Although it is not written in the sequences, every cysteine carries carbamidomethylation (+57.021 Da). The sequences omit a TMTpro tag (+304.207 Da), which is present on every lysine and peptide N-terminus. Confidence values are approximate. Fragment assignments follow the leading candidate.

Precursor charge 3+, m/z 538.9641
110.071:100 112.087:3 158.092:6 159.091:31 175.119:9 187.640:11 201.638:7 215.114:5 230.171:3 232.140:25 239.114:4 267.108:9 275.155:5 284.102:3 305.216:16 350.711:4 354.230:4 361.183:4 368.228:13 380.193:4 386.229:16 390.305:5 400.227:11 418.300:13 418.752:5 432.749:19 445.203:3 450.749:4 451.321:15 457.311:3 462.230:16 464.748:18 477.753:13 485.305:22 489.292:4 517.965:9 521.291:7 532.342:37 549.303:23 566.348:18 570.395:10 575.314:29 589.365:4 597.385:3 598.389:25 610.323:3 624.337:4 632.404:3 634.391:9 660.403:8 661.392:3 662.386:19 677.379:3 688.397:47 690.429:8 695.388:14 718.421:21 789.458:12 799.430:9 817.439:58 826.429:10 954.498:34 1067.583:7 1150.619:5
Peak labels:
mz,ion
451.321,y1+ +K
566.348,y2+ +D
695.388,y3+ +E
826.429,y4+ +M
418.300,b1+ +I
532.342,b2+ +N
718.421,b3+ +W
789.458,b4+ +A
677.379,y3-H2O+
390.305,a1+
690.429,a3+
159.091,W immonium
305.216,tag ion
Suggested sequence: INWAMEDK (confidence 0.99)
Error: -1.7 ppm; Share of listed intensity explained: 23%; Cleavages seen: 7 of 7; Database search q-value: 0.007; Taxon: Homo sapiens; Order not fixed by the main ion series: none

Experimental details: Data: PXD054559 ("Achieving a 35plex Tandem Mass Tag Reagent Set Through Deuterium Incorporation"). Origin (species): Homo sapiens. Experimental condition: material: cells. Protein cleavage by trypsin. How were the ions fragmented? By HCD.